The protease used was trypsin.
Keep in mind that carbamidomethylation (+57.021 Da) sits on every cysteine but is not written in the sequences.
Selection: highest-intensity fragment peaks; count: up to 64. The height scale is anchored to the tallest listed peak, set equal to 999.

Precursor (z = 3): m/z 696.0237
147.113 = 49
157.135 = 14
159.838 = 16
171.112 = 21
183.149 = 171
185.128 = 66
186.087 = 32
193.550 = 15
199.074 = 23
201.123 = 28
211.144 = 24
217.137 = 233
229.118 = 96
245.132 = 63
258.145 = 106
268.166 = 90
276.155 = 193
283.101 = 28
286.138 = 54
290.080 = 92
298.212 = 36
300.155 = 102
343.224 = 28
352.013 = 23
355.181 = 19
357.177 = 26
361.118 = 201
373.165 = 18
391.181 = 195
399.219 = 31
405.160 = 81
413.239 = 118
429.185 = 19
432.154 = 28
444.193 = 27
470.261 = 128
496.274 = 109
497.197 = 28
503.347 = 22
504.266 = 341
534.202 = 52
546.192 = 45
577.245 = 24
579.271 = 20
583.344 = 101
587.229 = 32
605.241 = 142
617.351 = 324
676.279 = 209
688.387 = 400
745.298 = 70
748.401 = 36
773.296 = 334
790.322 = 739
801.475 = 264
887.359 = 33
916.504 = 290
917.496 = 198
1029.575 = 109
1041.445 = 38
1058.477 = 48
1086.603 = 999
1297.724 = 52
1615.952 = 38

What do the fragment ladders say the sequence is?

The neutral mass is 2085.049 Da for the 3+ precursor at m/z 696.0237.

y series (read from the C-terminus; start 19.018, water plus a proton):
y1 147.113: +128.095 = K
y2 276.155: +129.042 = E
y3 391.181: +115.026 = D
y4 504.266: +113.085 = L/I
y5 617.351: +113.085 = L/I
y6 688.387: +71.036 = A
y7 801.475: +113.088 = L/I
y8 916.504: +115.029 = D
y9 1029.575: +113.071 = L/I
y10 1086.603: +57.028 = G
Subtract the last y ion from the whole peptide (MH+): 999.45 = a stretch of undetermined residues

b series, read from the N-terminus, starting from a proton (1.007):
b2 245.132: +244.125 = a gap that fits F + P, or L/I + M (order open)
b3 405.160: +160.028 = C(+57.02)
b4 534.202: +129.042 = E
b5 605.241: +71.039 = A
b6 676.279: +71.038 = A
b7 790.322: +114.043 = N

Across the two ladders, b 790.322 to the complement of y 1086.603: 210.14 = a gap that fits L/I + P (order open)

Putting the steps together: {244.125}CEAAN{210.14}GLDLALLDEK. This is not a full sequence. Any L could be I.

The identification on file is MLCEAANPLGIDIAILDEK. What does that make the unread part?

ML weighs 244.125, for the gap of 244.125.
PL weighs 210.137, for the gap of 210.14.
Whole peptide: calculated 2085.049 Da, measured 2085.049.

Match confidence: 99%
Fragment matches:
  1086.603 y10
  790.322 b7
  688.387 y6
  504.266 y4
  773.296 b7-NH3
  617.351 y5
  916.504 y8
  801.475 y7
  217.137 a2
  676.279 b6
  361.118 internal-CEA
  391.181 y3
  276.155 y2
  183.149 internal-PL-CO
  605.241 b5
  413.239 internal-IDIA
  1029.575 y9
  496.274 internal-PLGID
  258.145 y2-H2O
  300.155 internal-DIA
  229.118 internal-ID
  290.080 internal-CE
  268.166 internal-PLG
  405.160 b3
  185.128 internal-IA
  245.132 b2
  286.138 internal-GID
  534.202 b4
  147.113 y1
  298.212 internal-IAI
  186.087 internal-AN
  587.229 b5-H2O
  432.154 internal-CEAA
  201.123 internal-ID-CO
  577.245 a5
  211.144 internal-PL
  171.112 internal-LG
  157.135 internal-IA-CO